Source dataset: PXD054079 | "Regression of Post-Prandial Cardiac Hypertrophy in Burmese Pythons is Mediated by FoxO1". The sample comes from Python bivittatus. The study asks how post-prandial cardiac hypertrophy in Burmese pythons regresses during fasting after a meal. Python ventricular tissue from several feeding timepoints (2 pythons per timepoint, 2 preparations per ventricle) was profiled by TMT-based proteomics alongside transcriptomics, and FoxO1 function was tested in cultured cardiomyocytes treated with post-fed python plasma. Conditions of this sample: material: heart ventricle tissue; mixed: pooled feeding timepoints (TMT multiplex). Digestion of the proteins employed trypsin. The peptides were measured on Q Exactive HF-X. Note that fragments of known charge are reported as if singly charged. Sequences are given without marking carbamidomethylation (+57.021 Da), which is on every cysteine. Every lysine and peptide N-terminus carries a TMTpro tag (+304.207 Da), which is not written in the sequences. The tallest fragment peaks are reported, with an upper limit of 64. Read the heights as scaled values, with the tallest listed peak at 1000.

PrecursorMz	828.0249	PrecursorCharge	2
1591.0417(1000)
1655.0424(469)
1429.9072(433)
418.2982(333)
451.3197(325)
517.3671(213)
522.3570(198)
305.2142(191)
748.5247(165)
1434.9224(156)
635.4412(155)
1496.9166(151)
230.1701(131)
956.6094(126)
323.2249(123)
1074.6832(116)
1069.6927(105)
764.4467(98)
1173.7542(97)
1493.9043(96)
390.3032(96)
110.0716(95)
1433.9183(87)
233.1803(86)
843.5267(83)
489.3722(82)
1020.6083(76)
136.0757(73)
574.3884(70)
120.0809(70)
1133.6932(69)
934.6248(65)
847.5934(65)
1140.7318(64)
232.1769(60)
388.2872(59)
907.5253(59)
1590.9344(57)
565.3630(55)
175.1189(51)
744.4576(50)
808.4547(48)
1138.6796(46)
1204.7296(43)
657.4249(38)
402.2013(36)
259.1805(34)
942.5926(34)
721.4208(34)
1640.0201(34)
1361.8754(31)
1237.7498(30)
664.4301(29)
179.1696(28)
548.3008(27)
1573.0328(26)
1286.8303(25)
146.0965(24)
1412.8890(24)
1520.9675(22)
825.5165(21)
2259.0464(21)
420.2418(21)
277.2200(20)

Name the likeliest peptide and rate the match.
LVGM[Oxidation]SVLLAK, 0.99

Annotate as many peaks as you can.
p: 1655.0424
b(1): 418.2982
y(1): 451.3197
b(2): 517.3671
y(2): 522.3570
whole tag: 305.2142
y(4): 748.5247
y(3): 635.4412
b(7)-CH4SO: 956.6094
y(8)-CH4SO: 1074.6832
b(8)-CH4SO: 1069.6927
y(9)-CH4SO: 1173.7542
a(1): 390.3032
b(6)-CH4SO: 843.5267
a(2): 489.3722
b(7): 1020.6083
b(3): 574.3884
b(8): 1133.6932
y(6): 934.6248
y(5): 847.5934
b(9)-CH4SO: 1140.7318
b(6): 907.5253
b(5)-CH4SO: 744.4576
b(5): 808.4547
y(8): 1138.6796
b(9): 1204.7296
b(4)-CH4SO: 657.4249
b(4): 721.4208
y(9): 1237.7498